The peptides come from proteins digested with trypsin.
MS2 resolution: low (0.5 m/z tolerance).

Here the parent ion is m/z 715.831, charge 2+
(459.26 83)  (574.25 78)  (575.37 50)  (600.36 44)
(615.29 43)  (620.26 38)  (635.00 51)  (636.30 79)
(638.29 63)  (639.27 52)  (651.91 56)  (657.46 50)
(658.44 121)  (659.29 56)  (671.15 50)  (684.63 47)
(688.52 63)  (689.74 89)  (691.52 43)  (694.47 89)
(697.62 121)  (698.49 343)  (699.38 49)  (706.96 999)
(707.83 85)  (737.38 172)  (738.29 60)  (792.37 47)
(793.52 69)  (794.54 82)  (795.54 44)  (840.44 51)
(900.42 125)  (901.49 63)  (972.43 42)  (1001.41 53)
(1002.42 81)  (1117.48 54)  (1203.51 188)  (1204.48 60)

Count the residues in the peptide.
It has 12 residues.

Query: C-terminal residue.
R, arginine.

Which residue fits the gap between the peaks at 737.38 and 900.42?
That is a gap of 163.04, so it matches tyrosine (Y) (residue mass 163.06).

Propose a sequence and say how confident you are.
1) INSDTYYDNLGR | very high

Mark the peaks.
459.26 (y4+), 574.25 (y5+), 737.38 (y6+), 900.42 (y7+), 1001.41 (y8+), 1203.51 (y10+), 694.47 (b6+), 972.43 (b8+), 840.44 (b7-NH3+), 706.96 (p-H2O++), 738.29 (y6+ iso1), 901.49 (y7+ iso1), 1204.48 (y10+ iso1)

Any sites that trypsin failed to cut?
Missed sites: 0.

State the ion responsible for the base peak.
Peak m/z 706.96 -> p-H2O++: the whole peptide after loss of water.